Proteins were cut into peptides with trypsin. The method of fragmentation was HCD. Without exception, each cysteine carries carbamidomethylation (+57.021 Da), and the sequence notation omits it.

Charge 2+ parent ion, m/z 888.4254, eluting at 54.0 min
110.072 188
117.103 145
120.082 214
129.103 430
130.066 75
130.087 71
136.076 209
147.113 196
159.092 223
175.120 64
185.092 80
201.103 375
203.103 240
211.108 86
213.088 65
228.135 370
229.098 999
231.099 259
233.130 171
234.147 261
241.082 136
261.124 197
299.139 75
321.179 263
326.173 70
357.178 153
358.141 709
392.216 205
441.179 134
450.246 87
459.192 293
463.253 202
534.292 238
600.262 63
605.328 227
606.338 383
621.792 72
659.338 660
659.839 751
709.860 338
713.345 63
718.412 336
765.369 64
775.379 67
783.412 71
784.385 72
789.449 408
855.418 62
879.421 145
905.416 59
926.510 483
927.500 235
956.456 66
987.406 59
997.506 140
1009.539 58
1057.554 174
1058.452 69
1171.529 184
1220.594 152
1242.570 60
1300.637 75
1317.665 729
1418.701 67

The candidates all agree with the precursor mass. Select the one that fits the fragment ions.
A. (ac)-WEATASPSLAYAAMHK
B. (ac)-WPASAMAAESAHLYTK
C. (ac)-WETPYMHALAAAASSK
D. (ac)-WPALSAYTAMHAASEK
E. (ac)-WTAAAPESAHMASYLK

Which one? C, (ac)-WETPYMHALAAAASSK.

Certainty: 90%
Fragment ions: 110.072 [imm(H)] | 129.103 [y1-H2O] | 130.087 [y1-NH3] | 136.076 [imm(Y)] | 147.113 [y1] | 159.092 [imm(W)] | 201.103 [a1] | 203.103 [internal-ET-CO] | 213.088 [internal-ET-H2O] | 229.098 [b1] | 231.099 [internal-ET] | 233.130 [internal-PY-CO] | 234.147 [y2] | 261.124 [internal-PY] | 321.179 [y3] | 358.141 [b2] | 392.216 [y4] | 441.179 [b3-H2O] | 459.192 [b3] | 463.253 [y5] | 534.292 [y6] | 600.262 [internal-PYMHA] | 605.328 [y7] | 621.792 [b10++] | 659.338 [y13++] | 659.839 [y13++ isotope] | 709.860 [y14++] | 713.345 [internal-PYMHAL] | 718.412 [y8] | 765.369 [y15-H2O++] | 789.449 [y9] | 879.421 [parent-H2O++] | 926.510 [y10] | 987.406 [b7] | 1057.554 [y11] | 1058.452 [b8] | 1171.529 [b9] | 1242.570 [b10] | 1300.637 [y13-NH3] | 1317.665 [y13] | 1418.701 [y14]